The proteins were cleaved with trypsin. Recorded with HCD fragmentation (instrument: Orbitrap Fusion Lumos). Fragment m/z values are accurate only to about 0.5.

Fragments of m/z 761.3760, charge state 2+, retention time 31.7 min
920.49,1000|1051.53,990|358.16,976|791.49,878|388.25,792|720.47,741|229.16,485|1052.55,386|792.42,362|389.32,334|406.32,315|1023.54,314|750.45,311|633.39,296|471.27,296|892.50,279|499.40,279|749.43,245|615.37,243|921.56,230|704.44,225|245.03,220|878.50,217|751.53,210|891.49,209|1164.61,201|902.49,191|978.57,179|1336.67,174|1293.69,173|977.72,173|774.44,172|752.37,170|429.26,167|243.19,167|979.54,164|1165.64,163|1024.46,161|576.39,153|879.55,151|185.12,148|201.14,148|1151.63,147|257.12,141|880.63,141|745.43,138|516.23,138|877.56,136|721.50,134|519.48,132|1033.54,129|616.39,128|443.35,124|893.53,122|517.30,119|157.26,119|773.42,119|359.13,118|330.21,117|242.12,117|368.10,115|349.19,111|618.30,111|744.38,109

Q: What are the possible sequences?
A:
1. LDELMEASGGIGTTK (0.99)

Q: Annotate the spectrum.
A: 920.49 is y10, 1051.53 is y11, 358.16 is b3, 791.49 is y9, 388.25 is y4-H2O, 720.47 is y8, 229.16 is b2, 1052.55 is y11 iso1, 792.42 is y9 iso1, 406.32 is y4, 633.39 is y7, 471.27 is b4, 615.37 is y7-H2O, 921.56 is y10 iso1, 1164.61 is y12, 902.49 is y10-H2O, 1293.69 is y13, 774.44 is y9-NH3 or a7, 1165.64 is y12 iso1, 576.39 is y6, 201.14 is a2, 721.50 is y8 iso1, 519.48 is y5, 1033.54 is y11-H2O, 443.35 is a4, 773.42 is y9-H2O, 359.13 is b3 iso1, 330.21 is a3, 349.19 is y3